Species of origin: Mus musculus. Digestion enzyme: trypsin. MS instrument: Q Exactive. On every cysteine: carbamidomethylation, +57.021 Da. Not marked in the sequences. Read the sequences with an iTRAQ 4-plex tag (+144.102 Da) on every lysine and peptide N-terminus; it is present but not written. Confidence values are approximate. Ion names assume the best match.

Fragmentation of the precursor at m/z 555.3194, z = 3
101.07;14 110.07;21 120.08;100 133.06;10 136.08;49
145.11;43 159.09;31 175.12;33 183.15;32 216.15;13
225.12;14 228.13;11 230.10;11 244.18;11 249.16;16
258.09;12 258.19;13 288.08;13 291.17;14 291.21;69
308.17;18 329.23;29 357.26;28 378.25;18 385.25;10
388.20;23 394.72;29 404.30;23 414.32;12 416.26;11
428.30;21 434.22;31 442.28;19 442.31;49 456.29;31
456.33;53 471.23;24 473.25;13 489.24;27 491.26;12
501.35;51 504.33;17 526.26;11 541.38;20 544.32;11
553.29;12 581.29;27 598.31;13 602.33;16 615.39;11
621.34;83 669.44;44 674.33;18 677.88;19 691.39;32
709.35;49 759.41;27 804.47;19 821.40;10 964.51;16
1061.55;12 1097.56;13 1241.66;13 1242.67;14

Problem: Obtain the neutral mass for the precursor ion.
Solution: 1662.936 Da = 3 × (m/z − 1.00728).

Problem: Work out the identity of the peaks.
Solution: 120.08 -> F immonium, 291.21 -> y1, 501.35 -> y3, 709.35 -> b5, 145.11 -> cleaved tag, 434.22 -> b3, 581.29 -> b4, 404.30 -> y2, 101.07 -> Q immonium, 553.29 -> a4, 615.39 -> y4

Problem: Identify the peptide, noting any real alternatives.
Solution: MSAFQINLNPLK, probability 99%

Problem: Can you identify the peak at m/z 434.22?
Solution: The peak at m/z 434.22 is b3: the first 3 residues (MSA), charge 1+.

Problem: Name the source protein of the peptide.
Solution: Synaptophysin-like protein 1 (Sypl1, O09117), residues 19 to 30.

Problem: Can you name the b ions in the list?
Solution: b3, b4 and b5.

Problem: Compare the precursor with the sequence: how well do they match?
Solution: The calculated m/z is 555.3196, so the error is -0.4 ppm.